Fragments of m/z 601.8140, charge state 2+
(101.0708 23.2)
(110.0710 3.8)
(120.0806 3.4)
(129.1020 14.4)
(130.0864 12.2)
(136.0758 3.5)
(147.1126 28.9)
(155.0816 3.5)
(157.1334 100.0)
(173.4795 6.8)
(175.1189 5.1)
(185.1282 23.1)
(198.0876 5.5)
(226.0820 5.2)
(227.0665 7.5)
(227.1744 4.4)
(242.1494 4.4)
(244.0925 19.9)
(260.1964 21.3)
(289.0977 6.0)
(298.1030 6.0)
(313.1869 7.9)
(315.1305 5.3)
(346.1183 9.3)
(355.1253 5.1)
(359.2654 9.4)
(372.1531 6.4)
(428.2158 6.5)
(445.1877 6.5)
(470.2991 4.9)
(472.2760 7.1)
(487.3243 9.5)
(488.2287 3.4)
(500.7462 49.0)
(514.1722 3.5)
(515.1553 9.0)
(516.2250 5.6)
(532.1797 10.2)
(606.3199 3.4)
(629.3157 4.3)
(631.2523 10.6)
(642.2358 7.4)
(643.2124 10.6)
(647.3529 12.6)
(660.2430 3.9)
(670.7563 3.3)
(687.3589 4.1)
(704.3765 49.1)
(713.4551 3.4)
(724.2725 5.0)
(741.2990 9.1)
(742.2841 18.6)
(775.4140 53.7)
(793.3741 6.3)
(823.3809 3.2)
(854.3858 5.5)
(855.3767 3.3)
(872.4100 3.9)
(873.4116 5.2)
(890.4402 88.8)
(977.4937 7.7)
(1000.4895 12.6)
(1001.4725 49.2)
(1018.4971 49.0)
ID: AIQDAGC[+57.0215]QVLK 99%
Modified residues: carbamidomethylation on C7; Formula: C50H87N15O17S; Monoisotopic mass: 1201.6125 Da; Neutral mass: 1201.613 Da; Residues whose order the peaks leave open: A1-I2
Fragment matches:
- y1, 147.1126
- y2, 260.1964
- y3, 359.2654
- y4, 487.3243
- y5, 647.3529
- y6, 704.3765
- y7, 775.4140
- y8, 890.4402
- y9, 1018.4971
- b2, 185.1282
- b3, 313.1869
- b4, 428.2158
- y1-H2O, 129.1020
- y1-NH3, 130.0864
- y4-NH3, 470.2991
- y8-NH3, 873.4116
- y9-H2O, 1000.4895
- y9-NH3, 1001.4725
- y9-H2O++, 500.7462
- a2, 157.1334
- int(IQ), 242.1494
- int(QD), 244.0925
- int(C[+57.0215]Q), 289.0977
- int(QDA), 315.1305
- int(GC[+57.0215]Q), 346.1183
- int(QDAG), 372.1531
- int(GC[+57.0215]QV), 445.1877
- Q immonium, 101.0708

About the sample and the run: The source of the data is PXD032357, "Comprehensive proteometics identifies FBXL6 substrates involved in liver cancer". Sample: Mus musculus. Proteins were proteolysed with trypsin. Recorded with HCD fragmentation (instrument: Orbitrap Fusion).